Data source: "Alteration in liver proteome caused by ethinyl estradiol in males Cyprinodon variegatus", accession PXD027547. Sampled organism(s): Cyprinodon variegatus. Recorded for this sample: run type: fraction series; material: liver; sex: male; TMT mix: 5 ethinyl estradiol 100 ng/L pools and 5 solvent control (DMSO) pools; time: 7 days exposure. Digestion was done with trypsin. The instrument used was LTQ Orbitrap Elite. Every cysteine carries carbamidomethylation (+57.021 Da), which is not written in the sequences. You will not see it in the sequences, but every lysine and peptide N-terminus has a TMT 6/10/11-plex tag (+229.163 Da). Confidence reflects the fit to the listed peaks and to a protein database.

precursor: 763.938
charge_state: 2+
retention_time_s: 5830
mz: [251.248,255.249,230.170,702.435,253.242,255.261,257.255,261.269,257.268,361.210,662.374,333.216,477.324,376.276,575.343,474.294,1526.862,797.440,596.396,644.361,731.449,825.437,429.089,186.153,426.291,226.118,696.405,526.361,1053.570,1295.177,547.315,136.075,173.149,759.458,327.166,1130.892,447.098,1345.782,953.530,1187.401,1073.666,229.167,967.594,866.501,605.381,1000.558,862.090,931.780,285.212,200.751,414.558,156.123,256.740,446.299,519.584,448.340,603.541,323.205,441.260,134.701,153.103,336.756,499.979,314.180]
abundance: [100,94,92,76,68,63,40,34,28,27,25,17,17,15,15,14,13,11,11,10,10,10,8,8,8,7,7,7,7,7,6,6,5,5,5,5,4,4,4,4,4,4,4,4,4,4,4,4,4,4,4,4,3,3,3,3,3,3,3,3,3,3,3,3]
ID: MLTSYPQTK 99%
Explained intensity: 37% | Bonds covered: 8 of 8 | Source protein: Hemoglobin subunit alpha-A (A0A3Q2D3G2) | Location: 33-41 | Observed mass: 1525.861 Da | Order not fixed by the main ion series: none
Peak identities:
136.075: imm(Y)
230.170: intact tag
327.166: int(PQT)
333.216: a1
361.210: b1
376.276: y1
446.299: a2
474.294: b2
477.324: y2
575.343: b3
605.381: y3
644.361: b4-H2O
662.374: b4
702.435: y4
797.440: a5
825.437: b5
1053.570: y7
1526.862: prec